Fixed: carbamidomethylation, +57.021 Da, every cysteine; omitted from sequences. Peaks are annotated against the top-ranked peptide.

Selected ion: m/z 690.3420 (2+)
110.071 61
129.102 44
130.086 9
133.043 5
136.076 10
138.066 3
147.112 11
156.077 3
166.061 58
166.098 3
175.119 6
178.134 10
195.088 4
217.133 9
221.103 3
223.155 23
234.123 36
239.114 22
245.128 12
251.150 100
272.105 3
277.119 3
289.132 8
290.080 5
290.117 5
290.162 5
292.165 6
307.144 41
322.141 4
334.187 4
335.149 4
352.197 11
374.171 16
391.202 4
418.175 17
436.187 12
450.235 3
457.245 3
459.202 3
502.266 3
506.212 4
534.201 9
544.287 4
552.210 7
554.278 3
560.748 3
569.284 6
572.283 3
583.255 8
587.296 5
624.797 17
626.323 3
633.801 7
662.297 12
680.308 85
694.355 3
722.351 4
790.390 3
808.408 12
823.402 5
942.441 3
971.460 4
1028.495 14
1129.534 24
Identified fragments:
mz,ion
147.11,y1
307.14,y2
436.19,y3
583.26,y4
680.31,y5
808.41,y6
971.46,y7
1028.50,y8
1129.53,y9
633.80,y10(2+)
251.15,b2
352.20,b3
572.28,b5
129.10,y1-H2O
130.09,y1-NH3
289.13,y2-H2O
290.12,y2-NH3
418.18,y3-H2O
662.30,y5-H2O
790.39,y6-H2O
624.80,y10-H2O(2+)
334.19,b3-H2O
554.28,b5-H2O
223.16,a2
544.29,a5
217.13,int(PF-CO)
221.10,int(HT-H2O)
239.11,int(HT)
245.13,int(PF)
277.12,int(FE)
290.08,int(EC)
292.17,int(YK)
322.14,int(TGY)
374.17,int(PFE)
450.24,int(TGYK)
459.20,int(HTGY)
502.27,int(KPFE)
534.20,int(PFEC)
110.07,immonium H
133.04,immonium C(cam)
136.08,immonium Y
Assignment: IHTGYKPFECK (99%)
Modifications: only the fixed ones
Calculated monoisotopic mass: 1378.6704 Da
Precursor error: -0.7 ppm
Intensity explained: 78%
Precursor neutral mass: 1378.669 Da
Order taken from the database: none

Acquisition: Sample conditions: run type: standard. Fragmentation was carried out by HCD. These are synthetic peptides, not a digest.